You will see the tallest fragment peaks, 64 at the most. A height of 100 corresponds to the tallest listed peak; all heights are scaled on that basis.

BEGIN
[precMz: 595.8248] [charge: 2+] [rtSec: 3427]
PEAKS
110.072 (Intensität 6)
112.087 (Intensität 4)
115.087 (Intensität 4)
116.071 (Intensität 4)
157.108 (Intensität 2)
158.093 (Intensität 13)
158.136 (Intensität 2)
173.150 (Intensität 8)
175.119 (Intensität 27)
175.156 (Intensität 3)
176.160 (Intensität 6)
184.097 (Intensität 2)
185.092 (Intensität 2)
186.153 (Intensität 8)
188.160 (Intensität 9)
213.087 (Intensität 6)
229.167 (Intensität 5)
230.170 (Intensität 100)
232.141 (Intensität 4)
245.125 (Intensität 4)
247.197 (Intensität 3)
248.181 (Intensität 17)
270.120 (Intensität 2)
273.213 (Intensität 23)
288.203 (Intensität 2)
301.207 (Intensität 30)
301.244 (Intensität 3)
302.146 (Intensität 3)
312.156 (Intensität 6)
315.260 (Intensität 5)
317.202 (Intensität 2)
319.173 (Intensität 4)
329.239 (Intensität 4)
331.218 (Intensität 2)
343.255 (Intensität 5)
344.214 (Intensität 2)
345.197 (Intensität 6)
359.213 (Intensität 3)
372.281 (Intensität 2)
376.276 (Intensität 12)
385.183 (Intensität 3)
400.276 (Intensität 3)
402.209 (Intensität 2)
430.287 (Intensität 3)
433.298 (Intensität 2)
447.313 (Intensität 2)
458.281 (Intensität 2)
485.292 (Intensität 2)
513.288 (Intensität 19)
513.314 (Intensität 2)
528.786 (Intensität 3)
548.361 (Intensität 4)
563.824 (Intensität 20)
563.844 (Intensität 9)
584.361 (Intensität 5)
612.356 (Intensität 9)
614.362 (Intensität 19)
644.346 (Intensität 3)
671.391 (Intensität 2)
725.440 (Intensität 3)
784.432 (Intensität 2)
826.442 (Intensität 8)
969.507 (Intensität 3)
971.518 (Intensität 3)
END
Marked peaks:
112.09	immonium R-NH3
157.11	y1-H2O+
158.09	y1-NH3+
175.12	y1+
230.17	whole tag
245.13	y2-NH3+
273.21	a1+
301.21	b1+
302.15	y3-NH3+
312.16	internal-PDV
319.17	y3+
402.21	y4-CH4SO+
485.29	a3+
513.29	b3+
563.82	precursor-CH4SO++
584.36	a4+
612.36	b4+
614.36	y6-CH4SO+
725.44	b5+
826.44	y8-CH4SO+
Candidate: [+229.1629]-APDVLM[+15.9949]GSR
Chance of being right: 0.99
Modified residues: a TMT 6/10/11-plex tag on the N-terminus and oxidation on M6
Monoisotopic mass: 1189.6328 Da
Backbone bonds with an ion: 6 of 8
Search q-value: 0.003
Source protein: Cdc2-like protein serine/threonine kinase (CDKA, R1ECC9)
Measured neutral mass: 1189.635 Da

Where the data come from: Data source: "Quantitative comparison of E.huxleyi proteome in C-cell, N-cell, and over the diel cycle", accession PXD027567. The sample was prepared from Emiliania huxleyi. The proteins had been digested by trypsin. Spectra were acquired by HCD fragmentation; the instrument was Q Exactive HF.